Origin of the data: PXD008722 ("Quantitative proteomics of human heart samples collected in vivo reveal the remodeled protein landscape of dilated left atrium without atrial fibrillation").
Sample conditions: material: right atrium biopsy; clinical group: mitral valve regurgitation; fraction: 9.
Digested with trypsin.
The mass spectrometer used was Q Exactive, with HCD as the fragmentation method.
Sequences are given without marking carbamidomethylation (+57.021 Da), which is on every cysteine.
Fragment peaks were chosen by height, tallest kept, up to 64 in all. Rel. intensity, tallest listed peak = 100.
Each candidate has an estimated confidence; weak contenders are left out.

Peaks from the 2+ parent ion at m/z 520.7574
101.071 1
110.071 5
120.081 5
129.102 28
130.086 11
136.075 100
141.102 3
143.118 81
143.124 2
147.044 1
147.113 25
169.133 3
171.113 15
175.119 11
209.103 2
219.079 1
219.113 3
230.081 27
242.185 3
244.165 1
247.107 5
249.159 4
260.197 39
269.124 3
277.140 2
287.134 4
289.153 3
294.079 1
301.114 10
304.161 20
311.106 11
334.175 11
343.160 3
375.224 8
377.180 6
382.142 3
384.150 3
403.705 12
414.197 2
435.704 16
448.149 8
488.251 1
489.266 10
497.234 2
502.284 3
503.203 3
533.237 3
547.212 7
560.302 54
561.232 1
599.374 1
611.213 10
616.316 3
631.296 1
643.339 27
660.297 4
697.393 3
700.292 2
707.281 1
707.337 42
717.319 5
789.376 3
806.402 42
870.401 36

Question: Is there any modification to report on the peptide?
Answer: Yes, it carries oxidation on M4.

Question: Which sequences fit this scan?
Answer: GLYM[Oxidation]ANDLK (99%)

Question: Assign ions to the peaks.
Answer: 129.102: y1-H2O, 130.086: y1-NH3, 136.075: Imm-Y, 143.118: a2, 147.113: y1, 171.113: b2, 219.079: internal-M[Oxidation]A, 242.185: y2-H2O, 260.197: y2, 301.114: internal-AND, 311.106: internal-YM[Oxidation], 334.175: b3, 343.160: internal-NDL, 375.224: y3, 382.142: internal-YM[Oxidation]A, 403.705: y7-CH4SO++, 414.197: internal-ANDL, 435.704: y7++, 448.149: internal-M[Oxidation]AND, 488.251: b5-CH4SO, 489.266: y4, 560.302: y5, 643.339: y6-CH4SO, 707.337: y6, 717.319: b7-CH4SO, 806.402: y7-CH4SO, 870.401: y7

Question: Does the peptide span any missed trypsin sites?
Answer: No.

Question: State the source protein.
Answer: Glutathione S-transferase kappa 1 (GSTK1, Q9Y2Q3), residues 63 to 71.

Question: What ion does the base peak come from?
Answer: The annotation at m/z 136.075 is Imm-Y, which stands for the immonium ion of tyrosine.

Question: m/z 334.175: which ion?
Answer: m/z 334.175, ion b3, the first 3 residues (GLY), charge 1+.